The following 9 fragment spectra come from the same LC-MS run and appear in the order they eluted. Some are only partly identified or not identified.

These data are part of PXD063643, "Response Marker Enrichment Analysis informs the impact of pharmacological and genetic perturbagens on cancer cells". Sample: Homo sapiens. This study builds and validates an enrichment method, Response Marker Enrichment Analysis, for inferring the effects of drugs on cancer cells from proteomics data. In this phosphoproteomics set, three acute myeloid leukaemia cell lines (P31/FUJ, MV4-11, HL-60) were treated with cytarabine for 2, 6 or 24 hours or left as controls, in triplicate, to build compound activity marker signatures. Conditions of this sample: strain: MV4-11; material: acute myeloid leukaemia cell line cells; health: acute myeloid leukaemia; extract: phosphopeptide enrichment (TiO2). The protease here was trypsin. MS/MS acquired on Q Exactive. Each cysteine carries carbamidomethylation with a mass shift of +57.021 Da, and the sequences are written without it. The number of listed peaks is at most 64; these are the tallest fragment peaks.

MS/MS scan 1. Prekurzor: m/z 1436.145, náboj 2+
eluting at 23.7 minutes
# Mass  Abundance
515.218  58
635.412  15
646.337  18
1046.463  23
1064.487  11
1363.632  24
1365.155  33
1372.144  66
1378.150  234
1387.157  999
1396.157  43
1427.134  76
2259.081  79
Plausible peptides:
1) RGEGDAPFSEPGTTSTQRPSS(ph)PETATK - very low
2) RGEGDAPFSEPGTTS(ph)TQRPSSPETATK - very low
3) RGEGDAPFSEPGTTSTQRPS(ph)SPETATK - very low
The doubt is over which residue is modified.
Observed mass: 2870.275 Da
Peak annotations for the leading candidate: 646.337 y6, 515.218 b5, 1046.463 b10, 2259.081 y22-H3PO4, 1064.487 b21-H3PO4++, 1387.157 prec-H3PO4++, 1427.134 prec-H2O++

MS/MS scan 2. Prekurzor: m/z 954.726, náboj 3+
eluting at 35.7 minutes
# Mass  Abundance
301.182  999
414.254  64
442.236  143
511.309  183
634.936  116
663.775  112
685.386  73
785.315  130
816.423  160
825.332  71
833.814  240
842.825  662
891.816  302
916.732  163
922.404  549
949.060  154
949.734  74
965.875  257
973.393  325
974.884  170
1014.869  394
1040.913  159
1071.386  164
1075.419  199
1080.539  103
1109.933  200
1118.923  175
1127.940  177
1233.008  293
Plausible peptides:
1) GRLDS(ph)SEMDHSENEDYTMSSPLPGK - low
2) GRLDSS(ph)EMDHSENEDYTMSSPLPGK - low
The doubt is over which residue is modified.
Protein match: Sister chromatid cohesion protein PDS5 homolog B (PDS5B, Q9NTI5)
Protein's organism: Homo sapiens
Observed mass: 2861.156 Da
Peak annotations for the leading candidate: 301.182 y3, 685.386 y7, 816.423 y8, 1080.539 y10, 442.236 b4, 1071.386 b9, 891.816 b15++, 1075.419 y19-NH3++, 973.393 b9-H3PO4, 663.775 b12-H3PO4++, 785.315 b14-H3PO4++, 842.825 b15-H3PO4++, 974.884 b17-H3PO4++, 1014.869 b17-H2O++, 949.060 prec-NH3+++

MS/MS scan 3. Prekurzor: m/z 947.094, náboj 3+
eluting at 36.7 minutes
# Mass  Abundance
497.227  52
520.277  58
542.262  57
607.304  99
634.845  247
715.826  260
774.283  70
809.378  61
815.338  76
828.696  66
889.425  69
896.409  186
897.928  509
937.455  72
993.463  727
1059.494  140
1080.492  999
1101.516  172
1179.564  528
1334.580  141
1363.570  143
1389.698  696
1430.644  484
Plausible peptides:
1) SHSTGGLQDTGNQS(ph)PLVSPSAMSSSAAGK - low
2) S(ph)HSTGGLQDTGNQSPLVSPSAMSSSAAGK - very low
3) SHS(ph)TGGLQDTGNQSPLVSPSAMSSSAAGK - very low
The doubt is over which residue is modified.
Observed mass: 2838.260 Da
Peak annotations for the leading candidate: 607.304 y7, 809.378 y9, 896.409 y10, 993.463 y11, 1080.492 y12, 1179.564 y13, 1389.698 y15

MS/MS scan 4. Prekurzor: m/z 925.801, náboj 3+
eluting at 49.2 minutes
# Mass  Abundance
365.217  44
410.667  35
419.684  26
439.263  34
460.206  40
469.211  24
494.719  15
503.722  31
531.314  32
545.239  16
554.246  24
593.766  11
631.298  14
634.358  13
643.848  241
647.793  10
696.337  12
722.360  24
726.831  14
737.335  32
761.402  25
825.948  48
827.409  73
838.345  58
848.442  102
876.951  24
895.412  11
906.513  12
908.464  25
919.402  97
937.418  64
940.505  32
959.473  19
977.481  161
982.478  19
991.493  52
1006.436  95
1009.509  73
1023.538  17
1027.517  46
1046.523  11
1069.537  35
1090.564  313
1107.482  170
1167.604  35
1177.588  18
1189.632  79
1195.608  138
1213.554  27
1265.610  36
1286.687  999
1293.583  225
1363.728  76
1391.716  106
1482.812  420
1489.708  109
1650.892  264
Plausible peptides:
1) RPSTS(ph)QTVSTPAPVPVIESTEAIEAK - very low
2) RPS(ph)TSQTVSTPAPVPVIESTEAIEAK - very low
3) RPST(ph)SQTVSTPAPVPVIESTEAIEAK - very low
The doubt is over which residue is modified.
Protein match: Nucleoprotein TPR (TPR, P12270)
Protein's organism: Homo sapiens
Observed mass: 2774.381 Da
Peak annotations for the leading candidate: 531.314 y5, 761.402 y7, 848.442 y8, 977.481 y9, 1090.564 y10, 1189.632 y11, 1286.687 y12, 643.848 y12++, 1482.812 y14, 1650.892 y16, 825.948 y16++, 838.345 b7, 419.684 b7++, 937.418 b8, 469.211 b8++, 1293.583 b12, 1489.708 b14, 959.473 y9-H2O, 410.667 b7-H2O++, 919.402 b8-H2O, 460.206 b8-H2O++, 1006.436 b9-H2O, 503.722 b9-H2O++, 1027.517 b10-H3PO4, 1107.482 b10-H2O, 554.246 b10-H2O++, 1195.608 b12-H3PO4, 1391.716 b14-H3PO4, 365.217 internal PAPV

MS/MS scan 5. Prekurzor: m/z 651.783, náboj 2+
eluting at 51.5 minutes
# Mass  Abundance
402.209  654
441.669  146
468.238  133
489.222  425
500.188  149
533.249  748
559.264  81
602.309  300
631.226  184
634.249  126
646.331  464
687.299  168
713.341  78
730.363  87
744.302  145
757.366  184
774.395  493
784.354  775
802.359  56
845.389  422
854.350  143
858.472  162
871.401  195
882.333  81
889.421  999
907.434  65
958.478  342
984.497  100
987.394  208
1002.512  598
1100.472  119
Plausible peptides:
1) AMLDQLMGTS(ph)R - moderate
2) AMLDQLMGT(ph)SR - very low
The doubt is over which residue is modified.
Protein match: Putative RNA-binding protein Luc7-like 2 (LUC7L2, Q9Y383)
Protein's organism: Homo sapiens
Observed mass: 1301.551 Da
Peak annotations for the leading candidate: 500.188 y4, 631.226 y5, 744.302 y6, 987.394 y8, 1100.472 y9, 559.264 b5, 402.209 y4-H3PO4, 533.249 y5-H3PO4, 646.331 y6-H3PO4, 774.395 y7-H3PO4, 854.350 y7-H2O, 889.421 y8-H3PO4, 1002.512 y9-H3PO4

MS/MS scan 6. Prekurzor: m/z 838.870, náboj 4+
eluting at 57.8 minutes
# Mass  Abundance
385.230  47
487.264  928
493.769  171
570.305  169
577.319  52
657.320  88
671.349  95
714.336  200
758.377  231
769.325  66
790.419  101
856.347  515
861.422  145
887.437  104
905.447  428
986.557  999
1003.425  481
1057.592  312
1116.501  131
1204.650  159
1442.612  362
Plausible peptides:
1) TVAISDAAQLPHDYCTT(ph)PGGTLFSTT(ph)PGGTR - very low
2) TVAIS(ph)DAAQLPHDYCTTPGGTLFSTT(ph)PGGTR - very low
3) TVAISDAAQLPHDY(ph)CTTPGGTLFSTT(ph)PGGTR - very low
4) T(ph)VAISDAAQLPHDYCTTPGGTLFSTT(ph)PGGTR - very low
The doubt is over which residue is modified.
Observed mass: 3351.451 Da
Peak annotations for the leading candidate: 487.264 y5, 769.325 y7, 856.347 y8, 1003.425 y9, 1116.501 y10, 1204.650 b12, 570.305 y6-H3PO4, 671.349 y7-H3PO4, 758.377 y8-H3PO4, 905.447 y9-H3PO4

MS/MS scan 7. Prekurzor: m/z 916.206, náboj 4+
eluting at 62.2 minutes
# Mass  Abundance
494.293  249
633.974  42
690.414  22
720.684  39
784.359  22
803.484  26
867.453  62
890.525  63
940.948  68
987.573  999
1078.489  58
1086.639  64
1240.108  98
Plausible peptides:
1) TAS(ph)PLPLRPDAPVEKS(ph)PEETATQVPSLESLTLK - very low
2) TAS(ph)PLPLRPDAPVEKSPEET(ph)ATQVPSLESLTLK - very low
The doubt is over which residue is modified.
Observed mass: 3660.795 Da
Peak annotations for the leading candidate: 690.414 y6, 803.484 y7, 890.525 y8, 987.573 y9, 494.293 y9++, 1086.639 y10

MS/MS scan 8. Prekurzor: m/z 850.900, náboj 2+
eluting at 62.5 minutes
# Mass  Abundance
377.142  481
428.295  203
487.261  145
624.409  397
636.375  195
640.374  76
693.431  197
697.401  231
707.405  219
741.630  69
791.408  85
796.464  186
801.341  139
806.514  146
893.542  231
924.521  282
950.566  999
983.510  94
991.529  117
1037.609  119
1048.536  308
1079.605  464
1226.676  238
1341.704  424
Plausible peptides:
1) NFDFEGSLS(ph)PVIAPK - very high
Molecular formula: C75H114N17O26P
Calculated mass: 1699.7859 Da
Protein match: Anaphase-promoting complex subunit 1 (ANAPC1, Q9H1A4)
Protein's organism: Homo sapiens
Observed mass: 1699.785 Da
Peak annotations: 428.295 y4, 624.409 y6, 791.408 y7, 991.529 y9, 1048.536 y10, 377.142 b3, 693.431 y7-H3PO4, 806.514 y8-H3PO4, 893.542 y9-H3PO4, 487.261 y9-H2O++, 950.566 y10-H3PO4, 1079.605 y11-H3PO4, 1226.676 y12-H3PO4, 1341.704 y13-H3PO4

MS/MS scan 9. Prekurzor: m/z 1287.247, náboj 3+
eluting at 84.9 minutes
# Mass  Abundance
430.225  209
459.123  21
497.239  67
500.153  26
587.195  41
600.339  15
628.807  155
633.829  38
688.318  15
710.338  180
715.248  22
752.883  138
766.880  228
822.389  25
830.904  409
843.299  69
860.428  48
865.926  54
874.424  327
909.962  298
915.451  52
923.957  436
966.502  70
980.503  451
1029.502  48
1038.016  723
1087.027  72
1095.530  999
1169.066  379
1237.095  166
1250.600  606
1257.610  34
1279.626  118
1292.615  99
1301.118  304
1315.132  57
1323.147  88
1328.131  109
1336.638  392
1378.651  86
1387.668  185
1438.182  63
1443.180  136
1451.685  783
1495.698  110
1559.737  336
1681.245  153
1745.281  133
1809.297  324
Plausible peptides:
1) NRPEERPTFEYIQSVLDDFYTATESQY(ph)QQQP - very high
Molecular formula: C167H244N43O61P
Calculated mass: 3858.7050 Da
Protein match: Tyrosine-protein kinase HCK (HCK, P08631)
Protein's organism: Homo sapiens
Observed mass: 3858.719 Da
Peak annotations: 980.503 b8, 628.807 b10++, 710.338 b11++, 766.880 b12++, 830.904 b13++, 874.424 b14++, 923.957 b15++, 1038.016 b17++, 1095.530 b18++, 1169.066 b19++, 1250.600 b20++, 1301.118 b21++, 1336.638 b22++, 1451.685 b24++, 822.389 b13-NH3++, 915.451 b15-NH3++, 1029.502 b17-NH3++, 1087.027 b18-NH3++, 1292.615 b21-NH3++, 1328.131 b22-NH3++, 1378.651 b23-NH3++, 1443.180 b24-NH3++, 500.153 internal QY(ph)Q